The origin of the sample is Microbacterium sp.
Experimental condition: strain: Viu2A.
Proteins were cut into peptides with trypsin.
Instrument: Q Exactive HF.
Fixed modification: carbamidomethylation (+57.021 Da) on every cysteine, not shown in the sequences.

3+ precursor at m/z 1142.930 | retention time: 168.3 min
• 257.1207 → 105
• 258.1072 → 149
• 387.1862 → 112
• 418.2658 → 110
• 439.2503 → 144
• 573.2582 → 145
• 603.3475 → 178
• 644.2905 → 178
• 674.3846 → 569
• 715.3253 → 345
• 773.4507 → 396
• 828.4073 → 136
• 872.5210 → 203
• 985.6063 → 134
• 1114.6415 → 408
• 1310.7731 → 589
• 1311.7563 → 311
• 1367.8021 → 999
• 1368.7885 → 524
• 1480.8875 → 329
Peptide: ADVTDAAALDAAFTEVEQQLGPVEIVVANAGITK
Certainty: 0.90
PTMs: none
Matched intensity: 82%
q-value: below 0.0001
Neutral mass: 3425.768 Da
Order taken from the database: A1-T4, D5-A6, D10-Q19, P22-V23, N29-A30, G31-K34
Marked peaks: 1367.80: y_14+ | 1310.77: y_13+ | 674.38: y_7+ | 1114.64: y_11+ | 773.45: y_8+ | 715.33: b_8+ | 1480.89: y_15+ | 872.52: y_9+ | 644.29: b_7+ | 603.35: y_6+ | 258.11: int. EQ | 573.26: b_6+ | 828.41: b_9+ | 985.61: y_10+ | 387.19: b_4+ | 418.27: y_4+